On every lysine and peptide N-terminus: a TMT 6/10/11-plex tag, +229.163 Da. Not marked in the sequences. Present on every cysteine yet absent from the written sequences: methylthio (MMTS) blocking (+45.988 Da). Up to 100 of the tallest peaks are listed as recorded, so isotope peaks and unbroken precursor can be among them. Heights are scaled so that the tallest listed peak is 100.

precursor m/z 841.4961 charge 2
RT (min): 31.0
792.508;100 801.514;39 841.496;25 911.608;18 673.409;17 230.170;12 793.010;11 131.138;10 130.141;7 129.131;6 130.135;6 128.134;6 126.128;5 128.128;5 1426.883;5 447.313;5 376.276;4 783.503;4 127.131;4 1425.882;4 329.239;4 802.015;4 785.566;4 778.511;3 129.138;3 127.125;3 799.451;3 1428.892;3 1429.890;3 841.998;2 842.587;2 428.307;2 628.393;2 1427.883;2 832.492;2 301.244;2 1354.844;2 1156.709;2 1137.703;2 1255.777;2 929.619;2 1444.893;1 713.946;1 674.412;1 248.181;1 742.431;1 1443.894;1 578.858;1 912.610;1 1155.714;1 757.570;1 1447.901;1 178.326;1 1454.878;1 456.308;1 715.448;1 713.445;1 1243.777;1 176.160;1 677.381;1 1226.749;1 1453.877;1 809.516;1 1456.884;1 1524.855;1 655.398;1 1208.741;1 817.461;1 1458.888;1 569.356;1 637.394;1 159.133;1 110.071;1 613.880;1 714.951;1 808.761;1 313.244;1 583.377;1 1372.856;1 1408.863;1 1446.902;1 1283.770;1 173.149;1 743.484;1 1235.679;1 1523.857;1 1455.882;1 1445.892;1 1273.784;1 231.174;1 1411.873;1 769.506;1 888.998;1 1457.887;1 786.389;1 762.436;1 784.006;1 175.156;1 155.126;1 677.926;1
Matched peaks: 126.13 (reporter), 127.13 (reporter), 127.13 (reporter), 128.13 (reporter), 128.13 (reporter), 129.13 (reporter), 129.14 (reporter), 130.14 (reporter), 130.14 (reporter), 131.14 (reporter), 230.17 (cleaved tag), 231.17 (cleaved tag isotope), 301.24 (a1), 329.24 (b1), 376.28 (y1), 428.31 (b2), 447.31 (y2), 456.31 (b5-H3PO4²⁺), 569.36 (b7-H3PO4²⁺), 578.86 (y7-H3PO4²⁺), 628.39 (y8-H3PO4²⁺), 655.40 (y4-H2O), 673.41 (y4), 674.41 (y4 isotope), 677.38 (y8²⁺), 742.43 (y5-H3PO4), 757.57 (a3), 785.57 (b3), 792.51 (precursor-H3PO4²⁺), 793.01 (precursor-H3PO4²⁺ isotope), 799.45 (y6-H3PO4), 832.49 (precursor-H2O²⁺), 841.50 (precursor²⁺), 842.00 (precursor²⁺ isotope), 911.61 (b5-H3PO4), 912.61 (b5-H3PO4 isotope), 1137.70 (b7-H3PO4), 1156.71 (y7-H3PO4), 1208.74 (b8-H3PO4), 1235.68 (b7), 1255.78 (y8-H3PO4)
Leading candidate: VVKGS[+79.9663]PEAK (very high, 99%)
Elemental formula: C64[13C]12H132N14[15N]3O22P
Calculated mass: 1680.9784 Da
Bonds covered: 6 of 8
Species: Mus musculus
Precursor neutral mass: 1680.978 Da

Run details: Organism of origin: Mus musculus. Recorded for this sample: strain: C57BL/6J; material: quadriceps muscle; extract: TiO2 phosphopeptide enrichment (acetyl-lysine flow-through); sex: male; mixed groups: young, aged, aged + Corylin, pooled reference. Enzymatic digestion was performed using trypsin. Instrument | Orbitrap Fusion Lumos.